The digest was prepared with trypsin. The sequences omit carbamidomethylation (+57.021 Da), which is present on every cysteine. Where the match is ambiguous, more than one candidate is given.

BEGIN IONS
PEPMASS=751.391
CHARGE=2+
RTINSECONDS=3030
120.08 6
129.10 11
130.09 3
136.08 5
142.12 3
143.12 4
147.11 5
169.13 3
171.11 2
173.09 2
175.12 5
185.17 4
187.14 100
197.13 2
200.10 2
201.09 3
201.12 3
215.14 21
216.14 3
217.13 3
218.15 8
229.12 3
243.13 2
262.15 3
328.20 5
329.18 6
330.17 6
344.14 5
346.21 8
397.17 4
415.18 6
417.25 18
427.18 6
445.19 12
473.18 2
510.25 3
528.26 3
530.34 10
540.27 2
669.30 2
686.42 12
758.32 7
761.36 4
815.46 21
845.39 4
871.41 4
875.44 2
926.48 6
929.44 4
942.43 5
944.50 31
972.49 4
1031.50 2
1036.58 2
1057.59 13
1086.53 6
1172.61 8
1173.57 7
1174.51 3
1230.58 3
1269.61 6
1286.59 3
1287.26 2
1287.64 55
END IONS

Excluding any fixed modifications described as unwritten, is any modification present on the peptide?
Yes. The peptide carries the following: formylation on K8.

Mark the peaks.
y1-H2O = 129.10; y1-NH3 = 130.09; y1 = 147.11; a2 = 187.14; b2-H2O = 197.13; internal-AQ = 200.10; y2-NH3 = 201.12; b2 = 215.14; y2 = 218.15; internal-ID = 229.12; internal-LE = 243.13; y3-H2O = 328.20; y3-NH3 = 329.18; b3 = 330.17; internal-IDD = 344.14; y3 = 346.21; internal-EEK(fo)-H2O = 397.17; internal-EEK(fo) = 415.18; y4 = 417.25; b4-H2O = 427.18; b4 = 445.19; y5 = 530.34; b5-H2O = 540.27; b6-H2O = 669.30; y6 = 686.42; y7 = 815.46; y8 = 944.50; y9 = 1057.59; y10 = 1172.61; y11 = 1287.64

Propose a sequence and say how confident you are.
TIDDLEEK(fo)LAQAK [probable]

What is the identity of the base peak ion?
m/z 187.14 corresponds to a2, i.e. the first 2 residues (TI), charge 1+, minus CO.